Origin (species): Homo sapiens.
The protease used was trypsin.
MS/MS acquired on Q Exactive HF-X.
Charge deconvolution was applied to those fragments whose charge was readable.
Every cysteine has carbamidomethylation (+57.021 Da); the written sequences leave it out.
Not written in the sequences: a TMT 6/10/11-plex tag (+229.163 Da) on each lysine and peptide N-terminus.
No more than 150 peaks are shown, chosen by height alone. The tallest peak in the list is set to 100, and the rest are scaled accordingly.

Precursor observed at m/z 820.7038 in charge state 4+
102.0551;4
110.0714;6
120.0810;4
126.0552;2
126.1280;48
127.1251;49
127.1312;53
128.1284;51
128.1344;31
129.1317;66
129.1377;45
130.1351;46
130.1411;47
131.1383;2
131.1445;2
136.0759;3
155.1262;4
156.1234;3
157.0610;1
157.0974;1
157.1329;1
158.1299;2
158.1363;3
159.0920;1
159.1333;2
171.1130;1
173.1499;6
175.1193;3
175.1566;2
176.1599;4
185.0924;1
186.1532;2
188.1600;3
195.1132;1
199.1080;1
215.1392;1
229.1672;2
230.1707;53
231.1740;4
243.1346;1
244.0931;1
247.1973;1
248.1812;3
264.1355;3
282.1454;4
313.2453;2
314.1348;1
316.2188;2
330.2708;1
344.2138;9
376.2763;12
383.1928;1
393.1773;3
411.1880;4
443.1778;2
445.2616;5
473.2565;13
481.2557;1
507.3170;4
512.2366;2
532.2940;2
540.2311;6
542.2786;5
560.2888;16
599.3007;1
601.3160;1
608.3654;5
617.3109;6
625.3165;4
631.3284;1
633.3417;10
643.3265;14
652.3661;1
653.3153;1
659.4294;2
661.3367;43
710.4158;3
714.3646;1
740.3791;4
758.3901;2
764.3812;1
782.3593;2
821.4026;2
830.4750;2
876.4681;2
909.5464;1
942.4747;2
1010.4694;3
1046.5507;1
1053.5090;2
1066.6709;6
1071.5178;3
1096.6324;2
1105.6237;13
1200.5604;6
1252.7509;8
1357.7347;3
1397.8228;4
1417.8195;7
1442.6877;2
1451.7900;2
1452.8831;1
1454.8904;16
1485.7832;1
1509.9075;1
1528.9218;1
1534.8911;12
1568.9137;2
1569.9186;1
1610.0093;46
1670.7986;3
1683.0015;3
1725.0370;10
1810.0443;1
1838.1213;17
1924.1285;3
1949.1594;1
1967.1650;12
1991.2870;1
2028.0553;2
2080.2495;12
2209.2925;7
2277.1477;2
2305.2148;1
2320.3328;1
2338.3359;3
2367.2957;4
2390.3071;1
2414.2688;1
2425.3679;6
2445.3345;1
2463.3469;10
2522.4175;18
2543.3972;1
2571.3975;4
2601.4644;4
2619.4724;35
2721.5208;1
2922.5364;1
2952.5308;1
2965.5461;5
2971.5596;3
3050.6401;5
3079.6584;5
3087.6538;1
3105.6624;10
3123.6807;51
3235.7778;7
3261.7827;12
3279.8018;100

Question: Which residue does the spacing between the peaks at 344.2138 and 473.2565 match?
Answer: Gap: 129.0427 | Match: glutamate (E) | Residue mass: 129.0426

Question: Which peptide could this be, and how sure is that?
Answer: NESTPPSEELELDKWKTTMK
Match confidence: secure, 99%

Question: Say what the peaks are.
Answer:
y1 +K	376.2763
y2 +M	507.3170
y3 +T	608.3654
y5 +KT	1066.6709
y6 +W	1252.7509
y7 +K	1610.0093
y8 +D	1725.0370
y9 +L	1838.1213
y10 +E	1967.1650
y11 +L	2080.2495
y12 +E	2209.2925
y13 +E	2338.3359
y14 +S	2425.3679
y15 +P	2522.4175
y16 +P	2619.4724
b1 +N	344.2138
b2 +E	473.2565
b3 +S	560.2888
b4 +T	661.3367
b5 +P	758.3901
b7 +PS	942.4747
b8 +E	1071.5178
b9 +E	1200.5604
b11 +LE	1442.6877
b13 +LD	1670.7986
b14 +K	2028.0553
b16 +WK	2571.3975
y10-H2O	1949.1594
y12-NH3++	1096.6324
y13-H2O	2320.3328
y16-H2O	2601.4644
b3-H2O	542.2786
b4-H2O	643.3265
b5-H2O	740.3791
b8-H2O	1053.5090
a1	316.2188
a2	445.2616
a3	532.2940
a4	633.3417
a16	2543.3972
parent	3279.8018
int(PS-CO)	157.0974
int(TP-CO)	171.1130
int(PS)	185.0924
int(PP)	195.1132
int(TP)	199.1080
int(EL-CO)	215.1392
int(EL)	243.1346
int(PPS-H2O)	264.1355
int(PPS)	282.1454
int(PSE)	314.1348
int(STPP)	383.1928
int(PPSE)	411.1880
int(PSEE)	443.1778
int(PPSEE)	540.2311
int(PPSEEL)	653.3153
imm. E	102.0551
imm. W	159.0920
whole tag	230.1707
reporter ion	126.1280
reporter ion	127.1251
reporter ion	127.1312
reporter ion	128.1284
reporter ion	128.1344
reporter ion	129.1317
reporter ion	129.1377
reporter ion	130.1351
reporter ion	130.1411
reporter ion	131.1383
reporter ion	131.1445
whole tag isotope	231.1740

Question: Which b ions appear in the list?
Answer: b1, b2, b3, b4, b5, b7, b8, b9, b11, b13, b14 and b16.